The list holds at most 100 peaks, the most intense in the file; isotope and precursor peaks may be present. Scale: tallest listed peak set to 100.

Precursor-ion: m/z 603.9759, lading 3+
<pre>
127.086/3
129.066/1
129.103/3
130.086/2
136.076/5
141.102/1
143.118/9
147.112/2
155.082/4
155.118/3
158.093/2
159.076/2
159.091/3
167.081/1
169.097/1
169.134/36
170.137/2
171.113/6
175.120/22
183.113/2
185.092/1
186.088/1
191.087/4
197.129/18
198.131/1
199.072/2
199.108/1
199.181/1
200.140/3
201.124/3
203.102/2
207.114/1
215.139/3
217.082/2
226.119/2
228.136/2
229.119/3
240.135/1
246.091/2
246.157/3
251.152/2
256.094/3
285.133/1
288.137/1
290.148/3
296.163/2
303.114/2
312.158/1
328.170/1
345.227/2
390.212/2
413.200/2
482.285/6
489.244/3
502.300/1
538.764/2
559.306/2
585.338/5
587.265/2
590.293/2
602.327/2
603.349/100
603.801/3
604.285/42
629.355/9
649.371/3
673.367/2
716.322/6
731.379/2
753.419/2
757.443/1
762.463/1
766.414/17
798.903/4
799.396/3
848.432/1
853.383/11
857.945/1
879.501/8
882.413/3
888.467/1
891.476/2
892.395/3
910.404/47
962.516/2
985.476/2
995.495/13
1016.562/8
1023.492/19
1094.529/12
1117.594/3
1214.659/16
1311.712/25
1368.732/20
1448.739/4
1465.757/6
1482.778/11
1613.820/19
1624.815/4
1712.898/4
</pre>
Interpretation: AVESINSFANQFNQIK - 90%
PTMs: none | Theoretical neutral mass: 1808.9057 Da | Precursor mass error: +0.1 ppm | Source protein: Proteins of 100 residues with WXG (SRIMR7_31020, A0ABY3ZDS8) | Protein's organism: Streptomyces rimosus | Order not shown by the fragments: A1-V2, E3-F8, N10-Q11, N13-I15
Ion assignments: 129.103 y1-H2O, 130.086 y1-NH3, 143.118 a2, 147.112 y1, 171.113 b2, 502.300 y4, 590.293 y10-NH3++, 649.371 y5, 848.432 b8, 891.476 y7, 962.516 y8

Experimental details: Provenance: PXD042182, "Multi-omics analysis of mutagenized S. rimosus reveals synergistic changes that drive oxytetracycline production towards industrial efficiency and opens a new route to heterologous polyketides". Sample organism: Streptomyces rimosus subsp. rimosus. Sample details: material: cells. Proteins were cut into peptides with trypsin. Instrument = Q Exactive HF. The peak lists were processed by MaxQuant, which moves fragments of known charge to their 1+ m/z.